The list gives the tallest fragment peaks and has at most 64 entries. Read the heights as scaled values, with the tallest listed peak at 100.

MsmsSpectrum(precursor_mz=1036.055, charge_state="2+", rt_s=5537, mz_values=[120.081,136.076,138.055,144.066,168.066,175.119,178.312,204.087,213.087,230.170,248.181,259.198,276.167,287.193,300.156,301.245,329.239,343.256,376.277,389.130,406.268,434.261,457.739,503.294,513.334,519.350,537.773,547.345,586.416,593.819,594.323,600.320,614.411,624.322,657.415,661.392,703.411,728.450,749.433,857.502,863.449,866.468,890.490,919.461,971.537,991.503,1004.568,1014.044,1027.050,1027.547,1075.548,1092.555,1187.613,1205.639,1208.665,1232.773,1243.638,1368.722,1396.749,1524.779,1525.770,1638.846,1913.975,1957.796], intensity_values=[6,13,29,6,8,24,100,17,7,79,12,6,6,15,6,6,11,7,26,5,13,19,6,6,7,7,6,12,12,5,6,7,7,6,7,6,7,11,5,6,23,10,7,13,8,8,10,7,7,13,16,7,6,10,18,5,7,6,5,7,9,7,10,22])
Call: (+229.16)-GFLNSDQTLYTNLVTR (confidence 99%)
PTMs: a TMT 6/10/11-plex tag on the N-terminus
Formula: C89[13C]4H148N23[15N]O29
Monoisotopic mass: 2070.0949 Da
Explained intensity: 41%
Backbone bonds with an ion: 11 of 15
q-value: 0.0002
Order taken from the database: S5-D6, T11-V14
Peak identities: tag ion at 230.170; y1 at 175.119; b6 at 863.449; b2 at 434.261; y10 at 1208.665; b1 at 287.193; precursor-NH3++ at 1027.547; a2 at 406.268; Imm-Y at 136.076; b3 at 547.345; b9 at 1205.639; y7 at 866.468; y13 M+1 at 1525.770; b7 at 991.503; b8 at 1092.555; a3 at 519.350; precursor-H2O++ at 1027.050; y13 at 1524.779; y6 at 703.411; y2 at 276.167; b4 at 661.392; Imm-F at 120.081; a1 at 259.198

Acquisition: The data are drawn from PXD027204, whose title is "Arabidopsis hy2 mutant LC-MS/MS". The sample is from Arabidopsis thaliana. Sample details: strain: Col-4; material: seedlings; genotype: wild type; medium: half-strength Murashige and Skoog, 1% sucrose, agar; fraction: 5. The sample was digested using trypsin. Instrument and fragmentation method: Orbitrap Fusion Lumos, HCD.